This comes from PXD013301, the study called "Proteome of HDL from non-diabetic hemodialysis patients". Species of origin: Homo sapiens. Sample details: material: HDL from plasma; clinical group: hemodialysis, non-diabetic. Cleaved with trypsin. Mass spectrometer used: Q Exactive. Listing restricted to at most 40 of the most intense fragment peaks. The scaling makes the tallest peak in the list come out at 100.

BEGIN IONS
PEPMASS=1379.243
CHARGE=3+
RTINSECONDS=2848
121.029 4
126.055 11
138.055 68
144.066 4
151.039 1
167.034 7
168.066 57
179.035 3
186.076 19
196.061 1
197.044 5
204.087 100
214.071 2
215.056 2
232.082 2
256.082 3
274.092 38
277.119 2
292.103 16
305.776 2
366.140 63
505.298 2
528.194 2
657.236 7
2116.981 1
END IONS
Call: no peptide assigned